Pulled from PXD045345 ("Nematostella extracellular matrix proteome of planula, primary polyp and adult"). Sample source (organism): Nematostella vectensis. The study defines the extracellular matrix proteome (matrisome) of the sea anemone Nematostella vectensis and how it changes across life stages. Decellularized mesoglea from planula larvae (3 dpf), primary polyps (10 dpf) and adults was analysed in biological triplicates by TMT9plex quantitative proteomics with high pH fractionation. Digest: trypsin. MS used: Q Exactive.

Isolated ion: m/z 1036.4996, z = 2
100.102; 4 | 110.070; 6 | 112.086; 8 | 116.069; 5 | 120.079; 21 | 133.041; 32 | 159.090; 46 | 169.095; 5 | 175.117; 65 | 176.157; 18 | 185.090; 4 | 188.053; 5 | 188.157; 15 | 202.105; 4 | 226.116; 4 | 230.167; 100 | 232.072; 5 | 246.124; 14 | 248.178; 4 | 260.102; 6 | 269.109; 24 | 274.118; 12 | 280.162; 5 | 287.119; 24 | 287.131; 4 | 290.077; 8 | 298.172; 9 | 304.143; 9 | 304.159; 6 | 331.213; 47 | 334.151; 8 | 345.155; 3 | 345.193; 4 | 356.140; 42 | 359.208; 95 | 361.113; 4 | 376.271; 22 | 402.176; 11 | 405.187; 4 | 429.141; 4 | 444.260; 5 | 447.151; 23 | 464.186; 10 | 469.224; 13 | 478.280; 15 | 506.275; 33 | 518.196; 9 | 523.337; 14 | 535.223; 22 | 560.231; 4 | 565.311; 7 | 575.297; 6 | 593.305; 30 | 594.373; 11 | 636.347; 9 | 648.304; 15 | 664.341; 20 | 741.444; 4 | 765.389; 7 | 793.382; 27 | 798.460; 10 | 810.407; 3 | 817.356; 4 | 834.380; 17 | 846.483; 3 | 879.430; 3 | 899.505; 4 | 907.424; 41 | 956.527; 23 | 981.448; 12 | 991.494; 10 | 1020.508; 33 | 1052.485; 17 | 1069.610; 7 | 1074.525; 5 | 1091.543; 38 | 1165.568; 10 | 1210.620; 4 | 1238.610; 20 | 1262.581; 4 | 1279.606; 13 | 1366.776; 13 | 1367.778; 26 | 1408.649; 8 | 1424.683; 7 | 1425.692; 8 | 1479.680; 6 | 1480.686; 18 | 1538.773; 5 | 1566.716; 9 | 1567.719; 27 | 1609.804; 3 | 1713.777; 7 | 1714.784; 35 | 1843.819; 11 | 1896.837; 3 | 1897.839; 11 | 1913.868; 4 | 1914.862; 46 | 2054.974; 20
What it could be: {"(tmt)-EFSAENLAFWLAC(cam)ER": 0.99}
Chemical formula: C91[13C]4H139N22[15N]O27S
Precursor mass error: -9.1 ppm
Explained intensity: 60%
Bonds covered: 14 of 14
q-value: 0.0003
Protein match: Regulator of G-protein signaling 7 (NEMVEDRAFT_v1g230662, A7SPN2)
Protein positions: 297-311
Protein's organism: Nematostella vectensis
Fragment ions: 230.167 is tag ion; 359.208 is b1+; 175.117 is y1+; 331.213 is a1+; 159.090 is imm W; 907.424 is b6+; 1091.543 is b8+; 506.275 is b2+; 1020.508 is b7+; 133.041 is imm C(cam); 593.305 is b3+; 793.382 is b5+; 535.223 is y4+; 120.079 is imm F; 1238.610 is b9+; 664.341 is b4+; 1052.485 is y8+; 834.380 is y6+; 648.304 is y5+; 478.280 is a2+; 1279.606 is y10+; 981.448 is y7+; 1165.568 is y9+; 464.186 is y3+; 518.196 is y4-NH3+; 1566.716 is y13+; 636.347 is a4+; 112.086 is imm R-NH3; 1425.692 is b10+ isotope; 1408.649 is y11+; 290.077 is int(C(cam)E); 334.151 is int(FW); 565.311 is a3+; 1424.683 is b10+; 765.389 is a5+; 1713.777 is y14+; 1479.680 is y12+; 304.159 is y2+; 575.297 is b3-H2O+; 1074.525 is b8-NH3+; 232.072 is int(AC(cam)); 1210.620 is a9+; 287.131 is y2-NH3+; 817.356 is y6-NH3+; 1262.581 is y10-NH3+; 405.187 is int(AFW); 361.113 is int(AC(cam)E); 345.155 is int(LAC(cam)); 879.430 is a6+